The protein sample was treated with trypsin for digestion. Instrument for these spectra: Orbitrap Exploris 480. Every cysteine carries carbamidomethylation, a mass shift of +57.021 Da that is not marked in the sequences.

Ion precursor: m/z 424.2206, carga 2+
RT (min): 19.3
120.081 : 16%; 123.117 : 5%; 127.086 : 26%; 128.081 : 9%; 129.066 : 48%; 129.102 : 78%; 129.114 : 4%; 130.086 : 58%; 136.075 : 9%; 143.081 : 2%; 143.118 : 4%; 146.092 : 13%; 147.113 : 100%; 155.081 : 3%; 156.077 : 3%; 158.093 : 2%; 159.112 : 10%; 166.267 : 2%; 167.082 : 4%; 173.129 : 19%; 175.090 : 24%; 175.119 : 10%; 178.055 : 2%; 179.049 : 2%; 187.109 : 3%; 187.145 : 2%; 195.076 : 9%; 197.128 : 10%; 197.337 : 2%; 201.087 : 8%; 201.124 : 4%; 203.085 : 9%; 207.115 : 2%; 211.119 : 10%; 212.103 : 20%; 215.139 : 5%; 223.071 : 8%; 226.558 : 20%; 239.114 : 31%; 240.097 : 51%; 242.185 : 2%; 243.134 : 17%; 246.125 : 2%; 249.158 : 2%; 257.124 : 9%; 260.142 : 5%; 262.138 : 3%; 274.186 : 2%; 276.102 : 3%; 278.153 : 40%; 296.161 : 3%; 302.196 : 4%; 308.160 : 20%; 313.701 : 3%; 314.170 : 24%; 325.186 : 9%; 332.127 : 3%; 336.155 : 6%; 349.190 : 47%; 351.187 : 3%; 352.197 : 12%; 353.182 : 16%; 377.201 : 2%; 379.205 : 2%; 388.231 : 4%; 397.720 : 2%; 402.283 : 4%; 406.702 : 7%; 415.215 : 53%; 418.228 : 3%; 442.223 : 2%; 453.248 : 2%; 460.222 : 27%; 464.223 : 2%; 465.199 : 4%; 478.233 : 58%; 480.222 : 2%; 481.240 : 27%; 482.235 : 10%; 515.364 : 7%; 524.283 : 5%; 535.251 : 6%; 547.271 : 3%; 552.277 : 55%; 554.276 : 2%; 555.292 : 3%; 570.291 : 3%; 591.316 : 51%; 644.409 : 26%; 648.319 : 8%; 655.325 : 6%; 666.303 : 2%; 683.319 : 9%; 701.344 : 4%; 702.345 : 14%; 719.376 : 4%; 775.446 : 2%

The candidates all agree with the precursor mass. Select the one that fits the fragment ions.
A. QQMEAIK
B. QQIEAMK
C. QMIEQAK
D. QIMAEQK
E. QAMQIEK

B: QQIEAMK.

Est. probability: 0.99
Annotated peaks:
y1-H2O 129.102
y1-NH3 130.086
y1 147.113
internal-AM-CO 175.090
internal-EA 201.087
internal-AM 203.085
internal-IE-CO 215.139
b2-H2O 239.114
b2-NH3 240.097
internal-IE 243.134
b2 257.124
y2-H2O 260.142
y2 278.153
y5++ 296.161
internal-IEA 314.170
internal-EAM 332.127
y3 349.190
y6-H2O++ 351.187
b3-H2O 352.197
b3-NH3 353.182
precursor-H2O++ 415.215
y4-H2O 460.222
y4 478.233
b4-H2O 481.240
b5-H2O 552.277
b5 570.291
y5 591.316
b6-H2O 683.319
y6-NH3 702.345
y6 719.376